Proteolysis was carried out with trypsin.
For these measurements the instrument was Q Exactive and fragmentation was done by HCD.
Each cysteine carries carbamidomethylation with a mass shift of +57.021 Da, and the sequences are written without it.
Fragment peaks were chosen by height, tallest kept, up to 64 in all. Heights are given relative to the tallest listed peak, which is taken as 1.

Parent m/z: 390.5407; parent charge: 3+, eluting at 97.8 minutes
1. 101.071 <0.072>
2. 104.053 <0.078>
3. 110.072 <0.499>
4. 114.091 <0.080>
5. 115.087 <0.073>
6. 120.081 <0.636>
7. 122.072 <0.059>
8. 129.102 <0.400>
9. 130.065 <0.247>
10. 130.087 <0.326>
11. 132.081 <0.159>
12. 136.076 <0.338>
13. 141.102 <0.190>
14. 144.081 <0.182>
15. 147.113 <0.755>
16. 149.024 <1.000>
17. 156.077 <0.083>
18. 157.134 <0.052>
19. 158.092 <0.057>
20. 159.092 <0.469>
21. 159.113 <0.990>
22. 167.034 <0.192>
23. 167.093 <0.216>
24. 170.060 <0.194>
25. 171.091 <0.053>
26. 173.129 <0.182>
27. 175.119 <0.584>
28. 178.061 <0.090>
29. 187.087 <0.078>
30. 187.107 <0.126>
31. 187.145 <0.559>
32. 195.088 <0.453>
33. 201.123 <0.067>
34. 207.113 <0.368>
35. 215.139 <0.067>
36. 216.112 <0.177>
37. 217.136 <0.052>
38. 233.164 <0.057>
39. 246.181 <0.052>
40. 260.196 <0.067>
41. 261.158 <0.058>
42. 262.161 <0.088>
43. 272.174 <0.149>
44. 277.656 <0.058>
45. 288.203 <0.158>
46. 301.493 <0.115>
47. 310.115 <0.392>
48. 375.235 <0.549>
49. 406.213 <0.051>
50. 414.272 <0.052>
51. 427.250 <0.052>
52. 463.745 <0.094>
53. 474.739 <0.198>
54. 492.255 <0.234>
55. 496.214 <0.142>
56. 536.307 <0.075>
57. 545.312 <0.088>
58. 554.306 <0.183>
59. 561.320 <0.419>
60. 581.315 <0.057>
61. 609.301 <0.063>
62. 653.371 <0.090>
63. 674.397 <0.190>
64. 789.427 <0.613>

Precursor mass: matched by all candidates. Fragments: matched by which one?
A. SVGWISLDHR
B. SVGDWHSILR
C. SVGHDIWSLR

Choose C, SVGHDIWSLR.

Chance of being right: 0.99
Ions assigned: y1+ (175.119); y2+ (288.203); y3+ (375.235); y4+ (561.320); y5+ (674.397); y6+ (789.427); y7++ (463.745); y8++ (492.255); b2+ (187.107); b5+ (496.214); b6+ (609.301); y1-NH3+ (158.092); a2+ (159.113); internal-GHD (310.115); immonium H (110.072); immonium W (159.092)